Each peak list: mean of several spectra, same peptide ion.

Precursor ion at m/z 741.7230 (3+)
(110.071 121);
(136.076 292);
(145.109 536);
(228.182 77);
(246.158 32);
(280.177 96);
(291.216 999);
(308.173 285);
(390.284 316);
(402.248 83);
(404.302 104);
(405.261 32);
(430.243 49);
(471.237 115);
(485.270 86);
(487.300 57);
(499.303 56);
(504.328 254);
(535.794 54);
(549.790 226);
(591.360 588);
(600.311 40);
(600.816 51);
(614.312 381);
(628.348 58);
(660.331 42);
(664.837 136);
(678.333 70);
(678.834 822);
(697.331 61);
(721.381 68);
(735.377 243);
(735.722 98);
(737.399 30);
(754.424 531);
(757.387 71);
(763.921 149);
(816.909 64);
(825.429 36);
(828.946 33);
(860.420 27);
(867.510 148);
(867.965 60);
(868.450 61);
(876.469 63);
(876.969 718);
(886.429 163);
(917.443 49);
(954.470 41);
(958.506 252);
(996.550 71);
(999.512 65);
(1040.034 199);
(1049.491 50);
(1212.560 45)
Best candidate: [iTRAQ4plex]-YYPEK[iTRAQ4plex]EEEIYSNVK[iTRAQ4plex]
Posterior probability: 0.99
Bonds covered: 12 of 13
Ion assignments: y1 = 291.216; y2 = 390.284; y3 = 504.328; y4 = 591.360; y5 = 754.424; y6 = 867.510; y7 = 996.550; y10²⁺ = 763.921; y12²⁺ = 876.969; y13²⁺ = 958.506; b1 = 308.173; b2 = 471.237; b4 = 697.331; b5²⁺ = 485.270; b6²⁺ = 549.790; b7²⁺ = 614.312; b8²⁺ = 678.834; b9²⁺ = 735.377; b10²⁺ = 816.909; b11²⁺ = 860.420; b12²⁺ = 917.443; y3-NH3 = 487.300; y5-NH3 = 737.399; y12-H2O²⁺ = 867.965; y12-NH3²⁺ = 868.450; a1 = 280.177; precursor-H2O³⁺ = 735.722; int. EK[iTRAQ4plex] = 402.248; int. PEK[iTRAQ4plex] = 499.303; int. PEK[iTRAQ4plex]E = 628.348; int. EK[iTRAQ4plex]EE = 660.331; int. PEK[iTRAQ4plex]EE = 757.387; int. PEK[iTRAQ4plex]EEE = 886.429; immonium Y = 136.076; intact tag = 145.109

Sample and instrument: The origin of the sample is Plasmodium falciparum. These are HCD spectra.